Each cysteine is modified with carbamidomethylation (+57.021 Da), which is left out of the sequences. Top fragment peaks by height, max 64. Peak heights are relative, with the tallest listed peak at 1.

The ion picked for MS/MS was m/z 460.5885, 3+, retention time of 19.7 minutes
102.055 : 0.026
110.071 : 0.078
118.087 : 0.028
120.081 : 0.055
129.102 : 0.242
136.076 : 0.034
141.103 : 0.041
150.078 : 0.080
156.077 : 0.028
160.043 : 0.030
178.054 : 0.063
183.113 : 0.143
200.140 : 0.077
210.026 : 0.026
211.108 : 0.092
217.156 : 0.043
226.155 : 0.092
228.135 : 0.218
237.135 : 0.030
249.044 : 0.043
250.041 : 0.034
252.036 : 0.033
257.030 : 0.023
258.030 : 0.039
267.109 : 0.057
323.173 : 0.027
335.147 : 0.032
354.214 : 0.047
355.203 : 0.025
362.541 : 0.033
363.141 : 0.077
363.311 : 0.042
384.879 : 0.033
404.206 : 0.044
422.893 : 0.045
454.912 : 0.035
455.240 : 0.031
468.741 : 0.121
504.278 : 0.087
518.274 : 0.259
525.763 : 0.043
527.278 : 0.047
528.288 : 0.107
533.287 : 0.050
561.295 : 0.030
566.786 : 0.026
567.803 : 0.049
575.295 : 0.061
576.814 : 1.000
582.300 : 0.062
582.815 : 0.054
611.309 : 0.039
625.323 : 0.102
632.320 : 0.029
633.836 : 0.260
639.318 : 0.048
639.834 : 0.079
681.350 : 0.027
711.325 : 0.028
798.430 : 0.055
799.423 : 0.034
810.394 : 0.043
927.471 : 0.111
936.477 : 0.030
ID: INPKEGCKVHVV (secure)
Modifications: only the fixed ones
Theoretical neutral mass: 1378.7391 Da
Error: +3.3 ppm
Cleavages seen: 8 of 11
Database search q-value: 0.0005
Protein: Retinoic acid receptor responder protein 1 (RARRES1, P49788)
Taxon: Homo sapiens
Order not shown by the fragments: K4-E5, G6-K8
Identified fragments:
- E immonium, 102.055
- H immonium, 110.071
- y1+, 118.087
- a2+, 200.140
- b2-NH3+, 211.108
- y2+, 217.156
- int(PK), 226.155
- b2+, 228.135
- int(VH), 237.135
- y3+, 354.214
- y10+++, 384.879
- y11+++, 422.893
- prec-NH3+++, 454.912
- b8-H2O++, 455.240
- y9++, 528.288
- y10-H2O++, 567.803
- y10++, 576.814
- b10++, 582.300
- y11-NH3++, 625.323
- y11++, 633.836
- y7+, 798.430
- b8+, 927.471

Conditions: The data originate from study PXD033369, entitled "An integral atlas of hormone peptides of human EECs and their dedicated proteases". organism=Homo sapiens. The sample: genotype: wild type. Prep note: protease digestion skipped. For these measurements the instrument was Orbitrap Exploris 480.